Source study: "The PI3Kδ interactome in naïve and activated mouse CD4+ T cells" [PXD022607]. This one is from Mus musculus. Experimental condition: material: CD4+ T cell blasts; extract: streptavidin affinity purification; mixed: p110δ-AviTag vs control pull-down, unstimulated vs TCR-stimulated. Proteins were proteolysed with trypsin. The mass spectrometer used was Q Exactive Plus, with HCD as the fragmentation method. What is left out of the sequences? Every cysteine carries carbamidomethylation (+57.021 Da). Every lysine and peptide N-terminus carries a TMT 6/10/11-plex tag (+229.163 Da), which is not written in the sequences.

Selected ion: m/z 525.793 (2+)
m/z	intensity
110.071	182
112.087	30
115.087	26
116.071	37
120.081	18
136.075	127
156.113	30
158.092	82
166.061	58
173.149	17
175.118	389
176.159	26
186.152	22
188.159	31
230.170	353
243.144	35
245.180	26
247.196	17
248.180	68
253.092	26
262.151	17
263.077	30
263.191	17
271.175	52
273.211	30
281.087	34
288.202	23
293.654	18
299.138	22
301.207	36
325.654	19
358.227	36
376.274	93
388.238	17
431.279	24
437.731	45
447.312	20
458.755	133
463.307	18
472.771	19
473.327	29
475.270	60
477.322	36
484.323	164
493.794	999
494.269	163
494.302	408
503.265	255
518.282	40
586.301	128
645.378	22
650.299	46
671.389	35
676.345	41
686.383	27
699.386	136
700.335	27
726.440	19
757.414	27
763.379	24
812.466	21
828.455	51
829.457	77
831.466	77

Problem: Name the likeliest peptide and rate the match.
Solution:
#1 ASDM(ox)LIR (prob. 0.99)

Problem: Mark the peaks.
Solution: y1 (175.118); y2 (288.202); b1 (301.207); b2 (388.238); b3 (503.265); b4 (650.299); b5 (763.379); y1-NH3 (158.092); y2-NH3 (271.175); y4-CH4SO (484.323); y6-CH4SO (686.383); b4-CH4SO (586.301); b5-CH4SO (699.386); b6-CH4SO (812.466); a1 (273.211); a3 (475.270); prec-CH4SO++ (493.794); R-NH3 immonium (112.087); tag ion (230.170)

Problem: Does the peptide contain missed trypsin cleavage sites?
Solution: No.

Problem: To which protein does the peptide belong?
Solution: RNA-binding protein 25 (Rbm25, B2RY56), residues 98 to 104.

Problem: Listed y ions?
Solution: y1 and y2.